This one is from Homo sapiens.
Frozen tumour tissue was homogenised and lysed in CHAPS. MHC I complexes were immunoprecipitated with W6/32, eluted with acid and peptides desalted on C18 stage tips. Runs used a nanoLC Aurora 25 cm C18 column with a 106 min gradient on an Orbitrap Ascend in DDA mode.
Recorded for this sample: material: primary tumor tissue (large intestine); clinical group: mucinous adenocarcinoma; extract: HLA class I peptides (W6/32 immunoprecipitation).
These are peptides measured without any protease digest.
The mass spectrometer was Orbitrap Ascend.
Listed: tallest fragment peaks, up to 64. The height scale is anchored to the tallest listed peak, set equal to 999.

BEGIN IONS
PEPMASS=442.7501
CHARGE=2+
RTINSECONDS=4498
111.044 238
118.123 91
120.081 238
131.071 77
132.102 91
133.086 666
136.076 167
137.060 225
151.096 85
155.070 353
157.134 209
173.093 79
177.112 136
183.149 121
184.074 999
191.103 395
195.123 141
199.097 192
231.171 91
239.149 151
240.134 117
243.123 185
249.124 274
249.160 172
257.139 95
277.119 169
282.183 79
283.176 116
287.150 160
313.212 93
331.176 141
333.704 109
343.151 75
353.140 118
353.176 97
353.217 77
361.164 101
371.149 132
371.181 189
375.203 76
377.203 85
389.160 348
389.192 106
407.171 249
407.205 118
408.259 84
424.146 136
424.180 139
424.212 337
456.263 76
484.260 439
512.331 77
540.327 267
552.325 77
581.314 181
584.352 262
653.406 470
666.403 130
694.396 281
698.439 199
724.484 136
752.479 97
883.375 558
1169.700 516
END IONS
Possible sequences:
1) LPAAMPITA, probable
Modified residues: none
Calculated mass: 883.4837 Da
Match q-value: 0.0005
Species: Homo sapiens
Peak identities: b5 at 484.260, y2 at 191.103, b7 at 694.396, b6 at 581.314, a7 at 666.403, a2 at 183.149, b3 at 282.183, y2-H2O at 173.093, b4 at 353.217, a5 at 456.263